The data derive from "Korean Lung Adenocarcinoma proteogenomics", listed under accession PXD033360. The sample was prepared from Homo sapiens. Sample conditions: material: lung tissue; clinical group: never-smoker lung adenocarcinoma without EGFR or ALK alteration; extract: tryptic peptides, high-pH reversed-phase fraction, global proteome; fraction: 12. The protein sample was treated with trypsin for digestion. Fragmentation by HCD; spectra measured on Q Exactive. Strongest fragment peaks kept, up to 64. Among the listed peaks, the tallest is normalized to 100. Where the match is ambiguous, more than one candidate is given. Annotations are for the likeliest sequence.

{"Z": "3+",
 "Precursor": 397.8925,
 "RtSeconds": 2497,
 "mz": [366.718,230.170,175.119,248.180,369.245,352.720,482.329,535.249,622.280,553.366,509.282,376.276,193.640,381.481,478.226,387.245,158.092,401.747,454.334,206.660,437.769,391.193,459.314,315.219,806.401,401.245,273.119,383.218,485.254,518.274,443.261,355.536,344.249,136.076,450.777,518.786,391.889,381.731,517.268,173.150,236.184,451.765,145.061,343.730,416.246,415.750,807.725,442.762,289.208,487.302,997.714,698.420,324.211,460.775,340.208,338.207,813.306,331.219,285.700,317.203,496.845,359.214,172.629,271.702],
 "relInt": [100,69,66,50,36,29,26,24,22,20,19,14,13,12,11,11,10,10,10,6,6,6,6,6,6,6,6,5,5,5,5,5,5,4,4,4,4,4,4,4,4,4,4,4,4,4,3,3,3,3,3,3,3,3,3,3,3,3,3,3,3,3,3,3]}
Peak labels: 175.119: y1, 391.193: y3, 478.226: y4, 535.249: y5, 622.280: y6, 806.401: y8, 193.640: b1^2, 285.700: b3^2, 401.245: b6^2, 451.765: b7^2, 509.282: b8^2, 158.092: y1-NH3, 273.119: y2-NH3, 482.329: b2-NH3, 553.366: b3-NH3, 442.762: b7-H2O^2, 391.889: p-H2O^3, 230.170: whole tag
Top hit: [+229.1629]-RLASGSTDR, 99%
Calculated monoisotopic mass: 1190.6570 Da; Precursor error: -1.1 ppm; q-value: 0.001; Protein match: Ribosome biogenesis protein WDR12 (WDR12, Q9GZL7)